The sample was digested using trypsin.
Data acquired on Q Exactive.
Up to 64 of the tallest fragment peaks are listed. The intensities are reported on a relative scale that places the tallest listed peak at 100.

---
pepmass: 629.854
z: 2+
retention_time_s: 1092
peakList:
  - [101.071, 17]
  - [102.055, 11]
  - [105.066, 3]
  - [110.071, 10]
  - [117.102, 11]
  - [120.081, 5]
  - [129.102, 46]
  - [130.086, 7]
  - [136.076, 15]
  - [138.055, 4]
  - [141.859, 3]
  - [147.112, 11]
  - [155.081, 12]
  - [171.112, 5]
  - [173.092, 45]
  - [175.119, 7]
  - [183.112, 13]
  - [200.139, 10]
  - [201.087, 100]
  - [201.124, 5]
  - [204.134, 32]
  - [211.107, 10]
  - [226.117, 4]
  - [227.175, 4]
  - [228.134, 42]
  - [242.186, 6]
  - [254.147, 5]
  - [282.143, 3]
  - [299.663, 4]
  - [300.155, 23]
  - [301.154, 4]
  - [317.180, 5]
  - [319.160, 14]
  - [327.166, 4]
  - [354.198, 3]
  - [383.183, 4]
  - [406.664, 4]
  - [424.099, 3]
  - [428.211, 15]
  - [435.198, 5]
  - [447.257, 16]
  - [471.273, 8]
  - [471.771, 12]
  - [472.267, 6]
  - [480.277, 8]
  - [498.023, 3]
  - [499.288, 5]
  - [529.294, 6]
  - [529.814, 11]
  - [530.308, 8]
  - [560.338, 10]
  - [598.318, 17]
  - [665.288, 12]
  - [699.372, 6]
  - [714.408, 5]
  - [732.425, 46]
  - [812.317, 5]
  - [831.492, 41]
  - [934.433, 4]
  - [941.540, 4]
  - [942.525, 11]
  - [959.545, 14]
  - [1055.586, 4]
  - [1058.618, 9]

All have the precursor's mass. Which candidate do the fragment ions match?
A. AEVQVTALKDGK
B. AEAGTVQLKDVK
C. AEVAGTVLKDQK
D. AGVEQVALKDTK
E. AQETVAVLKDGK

Choice A (AEVQVTALKDGK). b and y ion matches: 15 for A, 4 for B, 9 for C, 2 for D and 8 for E.

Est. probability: 99%
Ion assignments: 201.087 (b2) | 129.102 (y1-H2O) | 732.425 (y7) | 173.092 (a2) | 228.134 (int. VQ) | 831.492 (y8) | 204.134 (y2) | 300.155 (b3) | 101.071 (imm. Q) | 447.257 (y4) | 428.211 (b4) | 319.160 (y3) | 959.545 (y9) | 183.112 (int. VT-H2O) | 471.771 (y9-NH3²⁺) | 942.525 (y9-NH3) | 147.112 (y1) | 102.055 (imm. E) | 529.814 (y10²⁺) | 560.338 (y5) | 200.139 (int. VQ-CO) | 1058.618 (y10) | 471.273 (y9-H2O²⁺) | 480.277 (y9²⁺) | 130.086 (y1-NH3) | 242.186 (int. LK) | 699.372 (b7) | 714.408 (y7-H2O) | 201.124 (int. VT) | 301.154 (y3-H2O) | 941.540 (y9-H2O) | 282.143 (b3-H2O)